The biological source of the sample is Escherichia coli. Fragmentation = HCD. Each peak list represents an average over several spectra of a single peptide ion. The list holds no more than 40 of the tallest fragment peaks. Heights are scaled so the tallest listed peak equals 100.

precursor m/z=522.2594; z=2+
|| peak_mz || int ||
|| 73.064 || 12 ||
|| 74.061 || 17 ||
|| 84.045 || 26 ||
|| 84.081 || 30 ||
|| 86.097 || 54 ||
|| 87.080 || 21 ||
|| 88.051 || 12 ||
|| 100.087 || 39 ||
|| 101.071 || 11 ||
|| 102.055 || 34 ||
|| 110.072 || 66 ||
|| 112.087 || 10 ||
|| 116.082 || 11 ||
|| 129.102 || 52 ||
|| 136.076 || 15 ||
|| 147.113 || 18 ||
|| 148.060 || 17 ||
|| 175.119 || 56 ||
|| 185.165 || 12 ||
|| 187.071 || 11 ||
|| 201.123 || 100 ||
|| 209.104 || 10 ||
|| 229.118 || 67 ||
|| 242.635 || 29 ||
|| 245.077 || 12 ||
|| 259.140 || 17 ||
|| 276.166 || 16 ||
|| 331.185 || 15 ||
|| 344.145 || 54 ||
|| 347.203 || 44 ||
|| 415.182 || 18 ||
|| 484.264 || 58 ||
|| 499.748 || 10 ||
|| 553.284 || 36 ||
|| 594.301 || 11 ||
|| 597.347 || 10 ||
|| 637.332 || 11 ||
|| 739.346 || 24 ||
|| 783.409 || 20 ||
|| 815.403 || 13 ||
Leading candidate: VEDAL(diox)HATR
Est. probability: 0.99
Other possibilities: n/a
Modified residues: dioxidation on L5
Formula: C42H70N14O17
Theoretical neutral mass: 1042.5043 Da
Cleavages seen: 7 of 8
Species: Escherichia coli
Assigned peaks:
m/z 175.119: y1 +R
m/z 276.166: y2 +T
m/z 347.203: y3 +A
m/z 484.264: y4 +H
m/z 242.635: y4++
m/z 815.403: y7 +DAL(diox)
m/z 229.118: b2 +VE
m/z 344.145: b3 +D
m/z 415.182: b4 +A
m/z 259.140: y2-NH3
m/z 201.123: a2
m/z 187.071: int(DA)
m/z 209.104: int(HA)
m/z 245.077: int(ED)
m/z 74.061: immonium T
m/z 84.045: immonium E-H2O
m/z 86.097: immonium L/I
m/z 102.055: immonium E
m/z 110.072: immonium H
m/z 112.087: immonium R-NH3